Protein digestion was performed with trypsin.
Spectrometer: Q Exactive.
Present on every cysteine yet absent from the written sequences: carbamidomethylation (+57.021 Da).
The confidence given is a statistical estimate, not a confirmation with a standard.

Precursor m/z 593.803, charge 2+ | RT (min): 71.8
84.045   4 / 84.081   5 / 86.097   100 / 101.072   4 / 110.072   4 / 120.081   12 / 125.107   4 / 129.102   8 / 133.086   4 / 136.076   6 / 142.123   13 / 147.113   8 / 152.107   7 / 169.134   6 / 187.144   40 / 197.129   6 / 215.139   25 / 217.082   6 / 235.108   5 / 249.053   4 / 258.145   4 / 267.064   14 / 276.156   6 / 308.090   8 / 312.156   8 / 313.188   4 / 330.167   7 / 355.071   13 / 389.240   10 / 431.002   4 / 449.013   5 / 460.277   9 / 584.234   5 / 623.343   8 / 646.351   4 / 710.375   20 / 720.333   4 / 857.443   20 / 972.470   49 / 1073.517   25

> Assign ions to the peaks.
- 147.113: y1 +K
- 276.156: y2 +E
- 389.240: y3 +L
- 460.277: y4 +A
- 623.343: y5 +Y
- 710.375: y6 +S
- 857.443: y7 +F
- 972.470: y8 +D
- 1073.517: y9 +T
- 215.139: b2 +LT
- 330.167: b3 +D
- 129.102: y1-H2O
- 258.145: y2-H2O
- 197.129: b2-H2O
- 312.156: b3-H2O
- 187.144: a2
- 217.082: internal TD
- 235.108: internal FS
- 84.045: Imm-E-H2O
- 84.081: Imm-K-NH3
- 86.097: Imm-L/I
- 120.081: Imm-F
- 136.076: Imm-Y

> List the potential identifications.
  LTDFSYALEK (0.99)

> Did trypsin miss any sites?
There are none.

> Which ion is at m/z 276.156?
At m/z 276.156 the ion is y2, which denotes the last 2 residues (EK), charge 1+.

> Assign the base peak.
The signal at m/z 86.097 corresponds to Imm-L/I, namely the immonium ion of leucine or isoleucine.